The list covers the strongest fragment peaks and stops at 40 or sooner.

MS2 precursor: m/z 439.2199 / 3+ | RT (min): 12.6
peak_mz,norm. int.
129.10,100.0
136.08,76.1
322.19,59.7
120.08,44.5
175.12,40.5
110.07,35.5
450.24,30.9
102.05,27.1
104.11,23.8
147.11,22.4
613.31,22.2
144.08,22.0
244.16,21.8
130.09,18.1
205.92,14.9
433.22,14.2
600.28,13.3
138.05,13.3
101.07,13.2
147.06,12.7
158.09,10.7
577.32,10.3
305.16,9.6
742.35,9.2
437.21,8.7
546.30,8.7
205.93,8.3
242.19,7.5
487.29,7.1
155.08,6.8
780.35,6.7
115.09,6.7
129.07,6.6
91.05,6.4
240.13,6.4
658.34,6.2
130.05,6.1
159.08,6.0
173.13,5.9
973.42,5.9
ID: LKTGC[Propionamide]EYQFR (70%); else something else (30%)
Peak labels:
101.07  immonium Q
102.05  immonium E
120.08  immonium F
136.08  immonium Y
158.09  y_1-NH3
159.08  int. TG
175.12  y_1
242.19  b_2
305.16  y_2-NH3
322.19  y_2
433.22  p-H2O(3+)
450.24  y_3
613.31  y_4
742.35  y_5
973.42  y_7

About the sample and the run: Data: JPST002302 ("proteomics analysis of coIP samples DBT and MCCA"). The sample derives from Mus musculus. The sample: genotype: wild type; treatment: anti-MCCA antibody pull-down. Digestion enzyme: trypsin. For these measurements the instrument was Q Exactive and fragmentation was done by HCD.